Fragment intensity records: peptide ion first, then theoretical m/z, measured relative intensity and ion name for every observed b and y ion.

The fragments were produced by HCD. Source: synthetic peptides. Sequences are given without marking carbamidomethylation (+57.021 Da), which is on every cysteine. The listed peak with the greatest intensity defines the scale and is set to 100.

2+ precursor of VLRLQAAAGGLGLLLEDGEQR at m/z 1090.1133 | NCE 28
m/z=175.119 I=12 assignment=y1
m/z=303.178 I=24 assignment=y2
m/z=369.261 I=6 assignment=b3
m/z=489.242 I=100 assignment=y4
m/z=604.269 I=13 assignment=y5
m/z=733.311 I=3 assignment=y6
m/z=752.478 I=4 assignment=b7
m/z=823.515 I=4 assignment=b8
m/z=880.536 I=3 assignment=b9
m/z=1050.642 I=3 assignment=b11
m/z=1072.563 I=7 assignment=y9
m/z=1129.585 I=4 assignment=y10
m/z=1220.747 I=3 assignment=b13
m/z=1299.690 I=4 assignment=y12
m/z=1333.831 I=3 assignment=b14
m/z=1356.712 I=7 assignment=y13
m/z=1427.749 I=6 assignment=y14
m/z=1498.786 I=3 assignment=y15
m/z=1569.823 I=5 assignment=y16
m/z=1575.958 I=7 assignment=b16
m/z=1690.985 I=53 assignment=b17
m/z=1810.966 I=4 assignment=y18
m/z=1877.049 I=9 assignment=b19

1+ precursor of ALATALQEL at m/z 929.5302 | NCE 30
m/z=132.102 I=16 assignment=y1
m/z=185.128 I=37 assignment=b2
m/z=256.166 I=34 assignment=b3
m/z=261.145 I=4 assignment=y2
m/z=357.213 I=59 assignment=b4
m/z=389.203 I=23 assignment=y3
m/z=428.250 I=100 assignment=b5
m/z=502.287 I=11 assignment=y4
m/z=541.334 I=35 assignment=b6
m/z=573.324 I=5 assignment=y5
m/z=669.393 I=11 assignment=b7
m/z=798.436 I=13 assignment=b8

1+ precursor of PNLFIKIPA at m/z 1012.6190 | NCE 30
m/z=187.108 I=10 assignment=y2
m/z=212.103 I=28 assignment=b2
m/z=300.192 I=2 assignment=y3
m/z=325.187 I=69 assignment=b3
m/z=428.287 I=4 assignment=y4
m/z=472.255 I=100 assignment=b4
m/z=541.371 I=2 assignment=y5
m/z=585.340 I=60 assignment=b5
m/z=713.434 I=43 assignment=b6
m/z=826.519 I=79 assignment=b7
m/z=923.571 I=2 assignment=b8

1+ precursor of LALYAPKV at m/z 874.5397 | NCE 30
m/z=185.128 I=11 assignment=b2
m/z=246.181 I=15 assignment=y2
m/z=298.213 I=25 assignment=b3
m/z=343.234 I=100 assignment=y3
m/z=414.271 I=28 assignment=y4
m/z=461.276 I=11 assignment=b4
m/z=532.313 I=6 assignment=b5
m/z=577.334 I=10 assignment=y5
m/z=690.419 I=5 assignment=y6
m/z=761.456 I=3 assignment=y7

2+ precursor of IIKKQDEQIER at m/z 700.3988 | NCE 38
m/z=175.119 I=30 assignment=y1
m/z=227.175 I=7 assignment=b2
m/z=304.162 I=7 assignment=y2
m/z=417.246 I=6 assignment=y3
m/z=523.267 I=23 assignment=y8++
m/z=545.304 I=17 assignment=y4
m/z=587.315 I=47 assignment=y9++
m/z=611.424 I=2 assignment=b5
m/z=643.857 I=8 assignment=y10++
m/z=674.347 I=48 assignment=y5
m/z=789.374 I=41 assignment=y6
m/z=917.432 I=95 assignment=y7
m/z=1045.527 I=100 assignment=y8
m/z=1173.622 I=55 assignment=y9
m/z=1286.706 I=3 assignment=y10

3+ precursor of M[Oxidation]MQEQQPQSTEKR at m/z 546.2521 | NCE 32
m/z=175.119 I=12 assignment=y1
m/z=267.156 I=3 assignment=y4++
m/z=279.083 I=16 assignment=b2
m/z=303.214 I=19 assignment=y2
m/z=310.672 I=5 assignment=y5++
m/z=374.701 I=3 assignment=y6++
m/z=407.142 I=17 assignment=b3
m/z=423.227 I=77 assignment=y7++
m/z=432.257 I=6 assignment=y3
m/z=487.257 I=4 assignment=y8++
m/z=533.304 I=13 assignment=y4
m/z=536.184 I=15 assignment=b4
m/z=551.286 I=7 assignment=y9++
m/z=615.807 I=14 assignment=y10++
m/z=620.336 I=56 assignment=y5
m/z=664.243 I=16 assignment=b5
m/z=679.837 I=29 assignment=y11++
m/z=745.357 I=12 assignment=y12++
m/z=748.395 I=19 assignment=y6
m/z=792.302 I=7 assignment=b6
m/z=845.448 I=100 assignment=y7
m/z=973.506 I=4 assignment=y8

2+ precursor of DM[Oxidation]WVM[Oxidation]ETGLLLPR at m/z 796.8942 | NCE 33
m/z=175.119 I=9 assignment=y1
m/z=263.070 I=100 assignment=b2
m/z=272.172 I=67 assignment=y2
m/z=385.256 I=35 assignment=y3
m/z=449.149 I=52 assignment=b3
m/z=498.340 I=18 assignment=y4
m/z=523.289 I=2 assignment=y9++
m/z=548.217 I=12 assignment=b4
m/z=611.424 I=6 assignment=y5
m/z=665.863 I=2 assignment=y11++
m/z=668.445 I=31 assignment=y6
m/z=695.253 I=4 assignment=b5
m/z=769.493 I=35 assignment=y7
m/z=898.536 I=40 assignment=y8
m/z=982.365 I=1 assignment=b8
m/z=1045.571 I=57 assignment=y9
m/z=1095.448 I=2 assignment=b9
m/z=1144.639 I=24 assignment=y10
m/z=1330.719 I=11 assignment=y11

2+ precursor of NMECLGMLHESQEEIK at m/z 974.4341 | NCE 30
m/z=147.113 I=35 assignment=y1
m/z=246.091 I=62 assignment=b2
m/z=260.197 I=48 assignment=y2
m/z=375.133 I=44 assignment=b3
m/z=535.164 I=37 assignment=b4
m/z=733.373 I=55 assignment=y6
m/z=787.371 I=29 assignment=y13++
m/z=836.310 I=13 assignment=b7
m/z=844.839 I=26 assignment=b14++
m/z=851.892 I=44 assignment=y14++
m/z=862.415 I=30 assignment=y7
m/z=999.474 I=89 assignment=y8
m/z=1112.558 I=53 assignment=y9
m/z=1215.495 I=12 assignment=b10
m/z=1243.599 I=15 assignment=y10
m/z=1300.620 I=100 assignment=y11
m/z=1413.704 I=34 assignment=y12
m/z=1573.735 I=17 assignment=y13
m/z=1688.671 I=13 assignment=b14